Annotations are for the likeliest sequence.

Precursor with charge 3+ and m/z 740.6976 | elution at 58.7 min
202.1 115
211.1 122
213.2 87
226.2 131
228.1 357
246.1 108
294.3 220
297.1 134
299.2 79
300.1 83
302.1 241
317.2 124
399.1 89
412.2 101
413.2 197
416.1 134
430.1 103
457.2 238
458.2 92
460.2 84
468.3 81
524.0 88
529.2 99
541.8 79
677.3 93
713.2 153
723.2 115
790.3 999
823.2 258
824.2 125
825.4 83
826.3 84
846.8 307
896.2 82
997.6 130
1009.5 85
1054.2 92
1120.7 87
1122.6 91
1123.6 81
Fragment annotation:
| m/z | ion |
|---|---|
| 211.1 | b2-NH3 |
| 228.1 | b2 |
| 246.1 | y2 |
| 412.2 | y7++ |
| 468.3 | b8++ |
| 524.0 | y4 |
| 541.8 | b9++ |
| 823.2 | y7 |
| 824.2 | y7 M+1 |
Likeliest peptide: RAFSLFNVFDTVPSDYDAR - 0.90
Mods: none
Chemical formula: C101H146N26O31
Theoretical neutral mass: 2219.0647 Da
Precursor mass error: +2.8 ppm
Matched intensity: 22%
Bonds covered: 6 of 18
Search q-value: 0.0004
Species: Bacillus subtilis
Neutral mass: 2219.071 Da
Residues whose order the peaks leave open: R1-A2, F3-V8, D10-V12, P13-D15, Y16-D17, A18-R19

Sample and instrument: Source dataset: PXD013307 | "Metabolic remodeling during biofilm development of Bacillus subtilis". The sample analysed here came from Bacillus subtilis subsp. subtilis NCIB 3610 = ATCC 6051 = DSM 10. The digest was prepared with trypsin. Fragmented by HCD. The fragment scans are low resolution (about ±0.5 m/z).